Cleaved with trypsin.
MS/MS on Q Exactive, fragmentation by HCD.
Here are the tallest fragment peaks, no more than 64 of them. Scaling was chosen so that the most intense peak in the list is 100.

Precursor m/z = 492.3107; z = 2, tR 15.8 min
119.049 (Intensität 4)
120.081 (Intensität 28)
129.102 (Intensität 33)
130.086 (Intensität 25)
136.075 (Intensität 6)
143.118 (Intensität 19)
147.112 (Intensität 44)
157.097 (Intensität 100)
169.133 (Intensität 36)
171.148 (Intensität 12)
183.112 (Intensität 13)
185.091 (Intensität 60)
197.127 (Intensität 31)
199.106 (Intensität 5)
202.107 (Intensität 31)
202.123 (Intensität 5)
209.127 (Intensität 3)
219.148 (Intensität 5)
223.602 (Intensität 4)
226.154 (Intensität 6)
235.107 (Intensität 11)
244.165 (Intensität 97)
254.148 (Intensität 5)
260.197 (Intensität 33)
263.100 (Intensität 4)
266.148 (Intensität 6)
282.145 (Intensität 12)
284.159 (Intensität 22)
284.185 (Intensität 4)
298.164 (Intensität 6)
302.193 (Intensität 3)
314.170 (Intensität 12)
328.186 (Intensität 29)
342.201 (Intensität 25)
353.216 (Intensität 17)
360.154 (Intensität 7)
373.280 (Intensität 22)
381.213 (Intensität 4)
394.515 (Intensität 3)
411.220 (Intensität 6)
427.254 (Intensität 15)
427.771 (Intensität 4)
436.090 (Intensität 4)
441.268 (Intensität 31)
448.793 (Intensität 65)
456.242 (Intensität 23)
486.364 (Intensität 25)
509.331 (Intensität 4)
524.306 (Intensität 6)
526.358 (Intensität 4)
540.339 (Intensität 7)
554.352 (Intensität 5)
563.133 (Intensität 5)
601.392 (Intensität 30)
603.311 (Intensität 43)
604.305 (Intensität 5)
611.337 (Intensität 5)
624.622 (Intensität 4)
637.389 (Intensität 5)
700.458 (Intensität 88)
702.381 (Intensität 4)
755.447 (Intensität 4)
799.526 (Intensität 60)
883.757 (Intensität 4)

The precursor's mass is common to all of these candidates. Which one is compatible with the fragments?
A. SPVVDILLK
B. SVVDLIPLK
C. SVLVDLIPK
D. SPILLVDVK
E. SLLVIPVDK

Answer: A
The counts of b and y ions that match are 11 for A, 3 for B, 3 for C, 4 for D and 3 for E.

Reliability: 99%
Peaks accounted for: 129.102: y1-H2O, 130.086: y1-NH3, 147.112: y1, 157.097: a2, 169.133: int. PV-CO, 185.091: b2, 197.127: int. PV, 260.197: y2, 266.148: b3-H2O, 284.159: b3, 314.170: int. VVD, 328.186: int. VDI, 342.201: int. DIL, 373.280: y3, 411.220: int. PVVD, 427.254: int. VVDI, 441.268: int. VDIL, 448.793: y8^2, 486.364: y4, 524.306: int. PVVDI, 601.392: y5, 611.337: b6, 637.389: int. PVVDIL, 700.458: y6, 799.526: y7